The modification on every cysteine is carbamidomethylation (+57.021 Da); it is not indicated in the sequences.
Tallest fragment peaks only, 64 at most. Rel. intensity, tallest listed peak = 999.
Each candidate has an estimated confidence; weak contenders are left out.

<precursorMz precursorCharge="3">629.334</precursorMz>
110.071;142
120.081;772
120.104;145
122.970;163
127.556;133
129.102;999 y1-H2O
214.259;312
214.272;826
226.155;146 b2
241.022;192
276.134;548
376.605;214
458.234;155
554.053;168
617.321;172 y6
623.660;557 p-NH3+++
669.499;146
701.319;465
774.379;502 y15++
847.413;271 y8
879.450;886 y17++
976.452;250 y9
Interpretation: KPLSLAGDKETETQSGPK - good
Monoisotopic mass: 1884.9793 Da
Share of listed intensity explained: 46%
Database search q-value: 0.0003
Protein's organism: Mus musculus
Stretches of unproven order: S4-K9, T11-E12, T13-K18

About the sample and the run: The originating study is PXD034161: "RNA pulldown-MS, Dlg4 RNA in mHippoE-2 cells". Sample species: Mus musculus. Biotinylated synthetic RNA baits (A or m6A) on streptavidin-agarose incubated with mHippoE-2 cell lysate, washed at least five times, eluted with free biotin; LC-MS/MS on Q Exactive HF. Recorded for this sample: strain: mHippoE-2; material: hippocampal cell line lysate; extract: RNA pulldown, streptavidin-agarose, biotin elution. Enzymatic digestion was performed using trypsin. Note that the instrument was Q Exactive HF.